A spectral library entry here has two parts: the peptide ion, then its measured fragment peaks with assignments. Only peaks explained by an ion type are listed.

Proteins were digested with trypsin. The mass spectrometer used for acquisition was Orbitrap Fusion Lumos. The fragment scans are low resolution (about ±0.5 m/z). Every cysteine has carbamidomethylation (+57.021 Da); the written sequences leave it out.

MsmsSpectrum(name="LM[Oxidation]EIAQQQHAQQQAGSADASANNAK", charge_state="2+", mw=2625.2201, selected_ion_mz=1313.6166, peak_mz=[218.2, 261.2, 332.3, 390.3, 429.2, 446.3, 500.3, 503.4, 517.3, 518.3, 546.4, 574.4, 604.3, 605.3, 675.4, 676.5, 790.3, 830.5, 861.4, 948.5, 949.5, 1005.5, 1006.5, 1059.5, 1076.6], intensity=[12, 17, 45, 65, 43, 45, 11, 25, 63, 11, 12, 15, 38, 18, 100, 22, 33, 19, 17, 21, 10, 53, 28, 13, 25], ann=["y2", "b2", "y3", "b3", "y4-NH3", "y4", "y5-NH3", "b4", "y5", "y5 isotope", "a5", "b5", "y6", "y6 isotope", "y7", "y7 isotope", "y8", "b7", "y9", "y10", "y10 isotope", "y11", "y11 isotope", "y12-NH3", "y12"])
ID confidence: 99%

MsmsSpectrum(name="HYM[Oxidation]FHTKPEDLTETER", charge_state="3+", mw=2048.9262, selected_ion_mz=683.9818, peak_mz=[110.1, 175.1, 273.2, 301.1, 545.3, 609.4, 635.3, 651.9, 678.2, 748.4, 823.5, 863.5, 1089.5], intensity=[100, 65, 46, 34, 30, 20, 40, 26, 21, 37, 40, 35, 88], ann=["immonium H", "y1", "a2", "b2", "y9++", "y10++", "y5", "b10++", "precursor-H2O+++", "y6", "b13++", "y7", "y9"])
ID confidence: 99%

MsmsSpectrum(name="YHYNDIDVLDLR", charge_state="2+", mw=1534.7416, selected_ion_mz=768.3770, peak_mz=[110.2, 175.2, 271.2, 273.2, 283.1, 284.2, 288.3, 301.2, 403.3, 446.3, 464.2, 465.2, 516.4, 578.2, 615.4, 616.3, 676.3, 686.8, 693.3, 730.4, 778.4, 806.4, 843.5, 844.6, 921.4, 958.5, 959.6, 1020.4, 1055.6, 1072.6, 1073.6, 1218.6, 1235.6, 1236.7, 1248.6], intensity=[15, 10, 3, 32, 8, 25, 78, 100, 4, 3, 25, 2, 4, 3, 19, 2, 2, 19, 7, 9, 2, 4, 15, 2, 4, 9, 2, 2, 2, 27, 5, 2, 43, 9, 2], ann=["immonium H", "y1", "y2-NH3", "a2", "b2-H2O", "b2-NH3", "y2", "b2", "y3", "b3-H2O", "b3", "b3 isotope", "y4", "b4", "y5", "y5 isotope", "b5-NH3", "y11++", "b5", "y6", "a6", "b6", "y7", "y7 isotope", "b7", "y8", "y8 isotope", "b8", "y9-NH3", "y9", "y9 isotope", "y10-NH3", "y10", "y10 isotope", "b10"])
ID confidence: 99%